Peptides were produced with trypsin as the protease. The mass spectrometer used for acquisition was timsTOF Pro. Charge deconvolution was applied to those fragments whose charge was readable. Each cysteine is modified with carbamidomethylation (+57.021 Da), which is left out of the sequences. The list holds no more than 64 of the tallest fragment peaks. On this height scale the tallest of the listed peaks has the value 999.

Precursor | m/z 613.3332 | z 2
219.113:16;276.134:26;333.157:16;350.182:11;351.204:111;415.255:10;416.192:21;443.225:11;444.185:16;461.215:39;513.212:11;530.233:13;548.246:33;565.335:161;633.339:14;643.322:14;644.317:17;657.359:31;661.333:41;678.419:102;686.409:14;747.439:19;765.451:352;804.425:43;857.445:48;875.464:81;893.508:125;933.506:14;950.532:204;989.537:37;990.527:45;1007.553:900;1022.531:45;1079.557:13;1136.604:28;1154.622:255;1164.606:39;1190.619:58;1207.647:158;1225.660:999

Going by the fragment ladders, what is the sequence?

The neutral mass calculated from the precursor m/z 613.3332 and charge 2+ is 1224.652 Da.

Beginning at water plus a proton (19.018), read the y ions from the C-terminus:
y? 351.204: +332.186 = an open gap
y? 565.335: +214.131 = a gap that may be L/I + T (this step gives no order)
y? 678.419: +113.084 = L/I
y? 765.451: +87.032 = S
y? 893.508: +128.057 = Q
y? 950.532: +57.024 = G
y? 1007.553: +57.021 = G
y? 1154.622: +147.069 = F
MH+ exceeds the last y ion by 71.04, corresponding to A

The b-ion series, read from the N-terminus, with a start of 1.007 (one proton):
b2 219.113: +218.106 = a gap that may be A + F (this step gives no order)
b3 276.134: +57.021 = G
b4 333.157: +57.023 = G
b5 461.215: +128.058 = Q
b6 548.246: +87.031 = S
b7 661.333: +113.087 = L/I
b? 875.464: +214.131 = a gap that may be L/I + T (this step gives no order)
b? 1022.531: +147.067 = F
b? 1079.557: +57.026 = G
Step from the last b ion to MH+ less water: 128.09 = K

Result: AFGGQSL[214.131]FGK, incomplete where a mass is shown. Read L as L or I.

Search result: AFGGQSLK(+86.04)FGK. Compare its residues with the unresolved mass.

214.131 = K(+86.04) (calculated 214.132)
The whole peptide comes to 1224.650 Da, against 1224.652 measured.

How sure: 90%
Labelled peaks: y3 351.204; y4 565.335; y5 678.419; y6 765.451; y7 893.508; y8 950.532; y9 1007.553; y10 1154.622; b2 219.113; b3 276.134; b4 333.157; b5 461.215; b6 548.246; b7 661.333; b8 875.464; b9 1022.531; b10 1079.557; y6-18 747.439; y8-17 933.506; y9-18 989.537; y9-17 990.527; y10-18 1136.604; b5-17 444.185; b6-18 530.233; b7-18 643.322; b8-18 857.445; a7 633.339; precursor 1225.660; internal SLK(+86.04) 415.255